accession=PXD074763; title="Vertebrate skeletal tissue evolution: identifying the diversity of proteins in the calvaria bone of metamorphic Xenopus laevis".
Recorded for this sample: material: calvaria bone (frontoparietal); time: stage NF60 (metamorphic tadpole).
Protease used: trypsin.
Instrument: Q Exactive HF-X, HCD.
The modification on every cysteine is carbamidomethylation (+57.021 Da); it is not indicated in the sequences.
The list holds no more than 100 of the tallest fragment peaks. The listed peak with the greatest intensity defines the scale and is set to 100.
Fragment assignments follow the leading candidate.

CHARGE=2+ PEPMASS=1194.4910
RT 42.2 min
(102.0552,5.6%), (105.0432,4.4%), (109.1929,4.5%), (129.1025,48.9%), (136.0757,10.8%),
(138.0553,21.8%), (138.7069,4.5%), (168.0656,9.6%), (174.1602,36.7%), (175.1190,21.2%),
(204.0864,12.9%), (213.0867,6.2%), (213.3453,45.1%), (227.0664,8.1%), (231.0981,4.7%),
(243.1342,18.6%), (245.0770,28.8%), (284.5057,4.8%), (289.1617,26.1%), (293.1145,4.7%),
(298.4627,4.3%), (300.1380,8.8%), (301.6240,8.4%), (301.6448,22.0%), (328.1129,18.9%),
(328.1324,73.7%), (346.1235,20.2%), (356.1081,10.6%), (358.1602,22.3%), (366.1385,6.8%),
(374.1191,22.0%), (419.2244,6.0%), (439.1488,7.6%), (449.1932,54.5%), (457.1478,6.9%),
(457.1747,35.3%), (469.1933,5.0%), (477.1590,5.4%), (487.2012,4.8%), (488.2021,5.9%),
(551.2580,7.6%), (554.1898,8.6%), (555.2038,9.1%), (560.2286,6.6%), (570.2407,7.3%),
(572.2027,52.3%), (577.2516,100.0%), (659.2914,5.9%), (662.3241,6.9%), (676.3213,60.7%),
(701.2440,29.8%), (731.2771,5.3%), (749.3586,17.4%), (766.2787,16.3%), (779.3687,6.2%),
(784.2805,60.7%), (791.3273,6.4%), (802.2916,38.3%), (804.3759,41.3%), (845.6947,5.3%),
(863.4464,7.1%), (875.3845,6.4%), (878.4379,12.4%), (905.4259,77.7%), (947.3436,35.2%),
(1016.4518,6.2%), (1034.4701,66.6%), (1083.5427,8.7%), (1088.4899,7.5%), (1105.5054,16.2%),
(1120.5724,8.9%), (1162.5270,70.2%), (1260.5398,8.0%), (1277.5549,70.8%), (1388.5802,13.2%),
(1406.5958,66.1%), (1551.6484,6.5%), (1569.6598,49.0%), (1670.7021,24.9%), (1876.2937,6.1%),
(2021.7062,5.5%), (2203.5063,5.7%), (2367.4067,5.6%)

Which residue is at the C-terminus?
Arginine, R.

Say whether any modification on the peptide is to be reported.
No reportable modification.

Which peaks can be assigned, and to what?
102.0552 imm E; 136.0757 imm Y; 175.1190 y1; 213.0867 int(ET-H2O); 227.0664 int(ED-H2O); 231.0981 int(ET); 243.1342 int(LE); 245.0770 int(ED); 289.1617 y2; 293.1145 int(YE); 328.1129 int(DET-H2O); 346.1235 int(DET); 356.1081 int(EDE-H2O); 358.1602 int(LED); 374.1191 int(EDE); 449.1932 y3; 487.2012 int(LEDE); 560.2286 y4-NH3; 577.2516 y4; 659.2914 y5-NH3; 676.3213 y5; 804.3759 y6; 905.4259 y7; 1016.4518 y8-H2O; 1034.4701 y8; 1105.5054 y9; 1162.5270 y10; 1277.5549 y11; 1388.5802 y12-H2O; 1406.5958 y12; 1551.6484 y13-H2O; 1569.6598 y13; 1670.7021 y14

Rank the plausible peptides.
CALEDETYEDGAETQVQCNR (confidence 99%)

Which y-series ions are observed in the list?
y1, y2, y3, y4, y5, y6, y7, y8, y9, y10, y11, y12, y13 and y14.

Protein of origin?
Follistatin-related protein 1 (xFRP, Q7ZY42), residues 233 to 252 (other genes whose proteins hold it: 3).

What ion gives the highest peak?
Ion y4 is the peak at m/z 577.2516: the last 4 residues (QCNR), charge 1+.

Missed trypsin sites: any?
The peptide contains none.